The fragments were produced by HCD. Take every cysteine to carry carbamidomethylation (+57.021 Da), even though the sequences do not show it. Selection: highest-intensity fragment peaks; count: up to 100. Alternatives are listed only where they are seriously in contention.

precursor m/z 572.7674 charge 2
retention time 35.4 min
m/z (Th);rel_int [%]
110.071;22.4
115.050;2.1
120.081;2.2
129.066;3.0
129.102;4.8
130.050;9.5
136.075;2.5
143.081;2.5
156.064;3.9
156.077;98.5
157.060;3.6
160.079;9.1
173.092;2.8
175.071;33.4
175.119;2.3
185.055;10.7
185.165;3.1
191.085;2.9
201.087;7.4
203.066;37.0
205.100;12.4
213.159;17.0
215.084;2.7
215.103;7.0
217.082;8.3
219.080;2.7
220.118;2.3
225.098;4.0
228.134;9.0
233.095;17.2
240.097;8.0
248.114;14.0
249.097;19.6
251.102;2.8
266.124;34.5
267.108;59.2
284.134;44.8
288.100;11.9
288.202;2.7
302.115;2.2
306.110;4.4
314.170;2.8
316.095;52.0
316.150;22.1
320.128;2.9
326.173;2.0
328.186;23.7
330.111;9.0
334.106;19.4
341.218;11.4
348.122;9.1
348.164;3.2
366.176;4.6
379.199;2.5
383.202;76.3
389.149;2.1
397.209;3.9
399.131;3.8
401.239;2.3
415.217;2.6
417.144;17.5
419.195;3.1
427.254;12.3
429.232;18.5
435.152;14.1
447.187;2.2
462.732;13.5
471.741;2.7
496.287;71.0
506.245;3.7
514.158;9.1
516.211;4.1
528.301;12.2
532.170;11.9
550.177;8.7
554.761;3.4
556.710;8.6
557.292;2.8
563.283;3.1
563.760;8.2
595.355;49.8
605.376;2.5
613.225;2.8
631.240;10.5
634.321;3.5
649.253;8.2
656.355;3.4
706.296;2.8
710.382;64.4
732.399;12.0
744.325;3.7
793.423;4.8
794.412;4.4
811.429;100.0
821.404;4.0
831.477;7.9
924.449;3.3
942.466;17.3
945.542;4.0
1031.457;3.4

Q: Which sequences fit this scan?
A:
1) DSMTDVIVQH | near certain

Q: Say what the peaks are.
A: 110.071 (immonium H), 156.077 (y1), 175.071 (a2), 185.055 (b2-H2O), 185.165 (int. VI-CO), 191.085 (int. SM-CO), 203.066 (b2), 205.100 (int. MT-CO), 213.159 (int. VI), 215.084 (int. MT-H2O), 215.103 (int. DV), 217.082 (int. TD), 219.080 (int. SM), 228.134 (int. VQ), 233.095 (int. MT), 266.124 (y2-H2O), 267.108 (y2-NH3), 284.134 (y2), 302.115 (int. SMT-H2O), 306.110 (a3), 316.095 (b3-H2O), 316.150 (int. TDV), 320.128 (int. SMT), 328.186 (int. DVI), 330.111 (int. MTD-H2O), 334.106 (b3), 341.218 (int. IVQ), 348.122 (int. MTD), 366.176 (y3-NH3), 383.202 (y3), 397.209 (y7-H2O 2+), 417.144 (b4-H2O), 427.254 (int. DVIV), 429.232 (int. TDVI), 435.152 (b4), 447.187 (int. MTDV), 462.732 (y8-H2O 2+), 471.741 (y8 2+), 496.287 (y4), 506.245 (y9-H2O 2+), 532.170 (b5-H2O), 550.177 (b5), 563.760 (prec-H2O 2+), 595.355 (y5), 631.240 (b6-H2O), 649.253 (b6), 710.382 (y6), 744.325 (b7-H2O), 793.423 (y7-H2O), 811.429 (y7), 924.449 (y8-H2O), 942.466 (y8)

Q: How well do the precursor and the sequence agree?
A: A theoretical m/z of 572.7688 puts the error at -2.4 ppm.

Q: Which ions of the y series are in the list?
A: y1, y2, y3, y4, y5, y6, y7 and y8.

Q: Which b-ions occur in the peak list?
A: b2, b3, b4, b5 and b6.